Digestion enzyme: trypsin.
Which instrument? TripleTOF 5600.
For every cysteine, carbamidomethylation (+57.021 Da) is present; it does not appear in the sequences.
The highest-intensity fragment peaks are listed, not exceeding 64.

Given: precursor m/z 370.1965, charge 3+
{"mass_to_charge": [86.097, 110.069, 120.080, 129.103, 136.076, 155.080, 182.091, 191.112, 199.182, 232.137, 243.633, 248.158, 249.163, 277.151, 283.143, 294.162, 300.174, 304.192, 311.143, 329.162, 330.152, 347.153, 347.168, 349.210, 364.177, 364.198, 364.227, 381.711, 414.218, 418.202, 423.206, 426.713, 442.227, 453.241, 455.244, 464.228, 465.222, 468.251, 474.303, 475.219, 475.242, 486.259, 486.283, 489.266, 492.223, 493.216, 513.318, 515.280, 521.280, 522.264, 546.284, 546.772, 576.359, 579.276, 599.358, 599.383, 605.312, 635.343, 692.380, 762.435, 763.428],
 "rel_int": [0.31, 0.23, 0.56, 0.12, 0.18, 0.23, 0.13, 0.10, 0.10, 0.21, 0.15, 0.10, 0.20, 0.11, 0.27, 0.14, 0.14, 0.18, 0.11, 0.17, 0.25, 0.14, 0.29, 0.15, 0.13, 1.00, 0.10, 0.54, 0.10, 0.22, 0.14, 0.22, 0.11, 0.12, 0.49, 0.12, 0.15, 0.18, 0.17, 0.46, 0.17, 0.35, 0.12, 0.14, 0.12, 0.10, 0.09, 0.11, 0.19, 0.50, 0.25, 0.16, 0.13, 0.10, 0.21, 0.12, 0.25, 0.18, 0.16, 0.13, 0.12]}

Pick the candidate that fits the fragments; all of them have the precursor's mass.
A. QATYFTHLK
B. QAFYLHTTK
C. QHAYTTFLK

QAFYLHTTK (B). Matching the b and y ions to the spectrum gives 1 for A, 9 for B and 0 for C.

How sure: 0.99
Peak annotations: 86.097 = Imm-L/I, 110.069 = Imm-H, 120.080 = Imm-F, 129.103 = y1-H2O, 136.076 = Imm-Y, 182.091 = b2-H2O, 243.633 = y4++, 248.158 = y2, 277.151 = internal YL, 300.174 = y5++, 329.162 = b3-H2O, 347.168 = b3, 349.210 = y3, 364.198 = p-H2O+++, 381.711 = y6++, 453.241 = internal LHTT, 455.244 = y7++, 468.251 = y4-H2O, 486.259 = y4, 492.223 = b4-H2O, 493.216 = b4-NH3, 599.358 = y5, 605.312 = b5-H2O